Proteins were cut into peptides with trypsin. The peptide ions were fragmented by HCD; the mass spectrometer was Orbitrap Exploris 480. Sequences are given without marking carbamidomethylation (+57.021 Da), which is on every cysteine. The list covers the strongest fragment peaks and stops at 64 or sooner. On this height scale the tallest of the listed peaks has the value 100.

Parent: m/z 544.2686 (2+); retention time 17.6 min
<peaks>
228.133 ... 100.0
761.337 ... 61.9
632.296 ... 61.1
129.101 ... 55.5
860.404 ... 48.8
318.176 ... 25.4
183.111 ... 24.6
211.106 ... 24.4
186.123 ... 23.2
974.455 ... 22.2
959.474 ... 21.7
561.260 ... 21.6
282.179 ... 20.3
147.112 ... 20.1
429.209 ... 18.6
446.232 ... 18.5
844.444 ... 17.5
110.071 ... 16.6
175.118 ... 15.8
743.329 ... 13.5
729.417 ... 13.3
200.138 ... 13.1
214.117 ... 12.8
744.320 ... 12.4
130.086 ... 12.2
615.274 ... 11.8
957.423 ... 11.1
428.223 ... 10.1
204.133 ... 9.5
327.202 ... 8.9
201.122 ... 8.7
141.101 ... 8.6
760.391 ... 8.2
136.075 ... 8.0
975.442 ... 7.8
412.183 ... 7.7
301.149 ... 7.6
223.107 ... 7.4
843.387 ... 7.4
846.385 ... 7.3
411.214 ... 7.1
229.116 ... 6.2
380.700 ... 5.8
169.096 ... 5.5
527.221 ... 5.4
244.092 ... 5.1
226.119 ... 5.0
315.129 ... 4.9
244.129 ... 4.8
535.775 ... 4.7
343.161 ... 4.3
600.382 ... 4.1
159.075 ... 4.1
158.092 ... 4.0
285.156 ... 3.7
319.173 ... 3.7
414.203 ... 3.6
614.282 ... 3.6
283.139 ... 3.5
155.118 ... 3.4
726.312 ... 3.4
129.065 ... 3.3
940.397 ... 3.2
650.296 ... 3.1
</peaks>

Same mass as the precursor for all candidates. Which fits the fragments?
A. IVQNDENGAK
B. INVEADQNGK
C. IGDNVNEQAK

B fits best. Count of matched b and y ions: 2 for A, 11 for B and 2 for C.

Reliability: 0.99
Peak annotations:
* 228.133 = b2
* 761.337 = y7
* 632.296 = y6
* 129.101 = y1-H2O
* 860.404 = y8
* 318.176 = y3
* 211.106 = b2-NH3
* 186.123 = y2-H2O
* 974.455 = y9
* 561.260 = y5
* 147.112 = y1
* 429.209 = y4-NH3
* 446.232 = y4
* 743.329 = y7-H2O
* 200.138 = a2
* 214.117 = int. NV
* 130.086 = y1-NH3
* 615.274 = y6-NH3
* 957.423 = y9-NH3
* 428.223 = y4-H2O
* 204.133 = y2
* 327.202 = b3
* 201.122 = int. VE-CO
* 301.149 = y3-NH3
* 843.387 = y8-NH3
* 229.116 = int. VE
* 244.092 = int. DQ
* 315.129 = int. ADQ
* 343.161 = int. NVE
* 614.282 = y6-H2O
Further peaks fit a co-eluting peptide: KDDEVQVVR/2 at m/z 544.29, with y1 175.118, b2 244.129, y5 600.382, y6 729.417, y7 844.444, y8 959.474